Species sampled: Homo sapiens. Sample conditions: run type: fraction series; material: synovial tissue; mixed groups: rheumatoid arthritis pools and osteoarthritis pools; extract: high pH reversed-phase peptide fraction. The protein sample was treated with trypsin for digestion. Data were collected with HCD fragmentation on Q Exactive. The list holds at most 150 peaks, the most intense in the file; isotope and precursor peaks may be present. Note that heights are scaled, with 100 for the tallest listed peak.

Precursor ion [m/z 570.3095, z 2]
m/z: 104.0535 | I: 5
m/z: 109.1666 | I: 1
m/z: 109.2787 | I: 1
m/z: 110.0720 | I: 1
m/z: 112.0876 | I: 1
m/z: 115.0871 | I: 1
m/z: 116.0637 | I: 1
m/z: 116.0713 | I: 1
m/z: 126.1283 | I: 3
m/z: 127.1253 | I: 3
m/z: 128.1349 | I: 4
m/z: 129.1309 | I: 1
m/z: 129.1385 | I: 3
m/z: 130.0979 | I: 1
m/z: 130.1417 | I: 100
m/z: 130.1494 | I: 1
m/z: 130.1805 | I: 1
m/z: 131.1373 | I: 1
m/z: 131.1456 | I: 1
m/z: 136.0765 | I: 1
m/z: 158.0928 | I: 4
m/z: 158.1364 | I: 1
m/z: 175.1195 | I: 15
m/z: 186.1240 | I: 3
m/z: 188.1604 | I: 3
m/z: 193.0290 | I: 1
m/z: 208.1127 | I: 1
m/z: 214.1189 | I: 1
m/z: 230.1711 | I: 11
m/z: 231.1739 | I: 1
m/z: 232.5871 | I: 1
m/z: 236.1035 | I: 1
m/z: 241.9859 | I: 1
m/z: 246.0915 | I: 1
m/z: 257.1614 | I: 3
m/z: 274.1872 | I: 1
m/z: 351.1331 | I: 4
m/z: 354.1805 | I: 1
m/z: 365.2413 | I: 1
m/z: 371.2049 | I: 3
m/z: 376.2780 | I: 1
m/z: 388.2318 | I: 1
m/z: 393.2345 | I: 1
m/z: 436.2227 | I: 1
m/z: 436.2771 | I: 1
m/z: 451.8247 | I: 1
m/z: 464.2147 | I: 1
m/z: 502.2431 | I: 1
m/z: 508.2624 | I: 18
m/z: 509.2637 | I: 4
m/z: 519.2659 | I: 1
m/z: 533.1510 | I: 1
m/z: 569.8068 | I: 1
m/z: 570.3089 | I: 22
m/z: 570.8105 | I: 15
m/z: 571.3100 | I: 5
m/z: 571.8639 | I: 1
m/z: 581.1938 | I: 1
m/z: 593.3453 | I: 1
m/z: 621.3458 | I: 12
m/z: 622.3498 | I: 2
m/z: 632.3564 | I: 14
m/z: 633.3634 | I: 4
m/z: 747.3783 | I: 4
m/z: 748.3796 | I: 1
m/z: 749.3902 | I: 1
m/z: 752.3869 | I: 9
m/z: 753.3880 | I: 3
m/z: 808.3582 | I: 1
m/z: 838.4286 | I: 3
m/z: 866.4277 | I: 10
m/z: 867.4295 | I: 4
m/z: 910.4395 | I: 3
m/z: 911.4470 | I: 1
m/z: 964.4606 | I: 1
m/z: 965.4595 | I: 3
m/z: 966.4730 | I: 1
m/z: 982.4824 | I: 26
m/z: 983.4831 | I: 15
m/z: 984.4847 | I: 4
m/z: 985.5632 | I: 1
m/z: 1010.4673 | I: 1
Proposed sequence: [TMT6plex]-YDIMNVR
Estimated confidence: 0.99
Could also be: -
Elemental formula: C47[13C]4H83N12[15N]O14S
Error: +3.2 ppm
Share of listed intensity explained: 77%
Bond coverage: 6 of 6
Source protein: Isoform 4 of Troponin T, fast skeletal muscle (TNNT3, P45378-4)
Location: 218-224
Species: Homo sapiens
Assignments:
m/z 130.1417: reporter ion
m/z 570.3089: prec++
m/z 508.2624: b2
m/z 570.8105: prec++ isotope
m/z 175.1195: y1
m/z 632.3564: y5
m/z 621.3458: b3
m/z 230.1711: whole tag
m/z 866.4277: b5
m/z 752.3869: b4
m/z 104.0535: immonium M
m/z 571.3100: prec++ 2nd isotope
m/z 633.3634: y5 isotope
m/z 867.4295: b5 isotope
m/z 128.1349: reporter ion
m/z 747.3783: y6
m/z 509.2637: b2 isotope
m/z 158.0928: y1-NH3
m/z 753.3880: b4 isotope
m/z 127.1253: reporter ion
m/z 129.1385: reporter ion
m/z 371.2049: y3-NH3
m/z 257.1614: y2-NH3
m/z 186.1240: int. NV-CO
m/z 126.1283: reporter ion
m/z 622.3498: b3 isotope
m/z 112.0876: immonium R-NH3
m/z 131.1456: reporter ion
m/z 274.1872: y2
m/z 393.2345: b1
m/z 748.3796: y6 isotope
m/z 214.1189: int. NV
m/z 136.0765: immonium Y
m/z 365.2413: a1
m/z 388.2318: y3
m/z 246.0915: int. MN
m/z 129.1309: reporter ion
m/z 593.3453: a3
m/z 131.1373: reporter ion
m/z 231.1739: whole tag isotope
m/z 502.2431: y4-NH3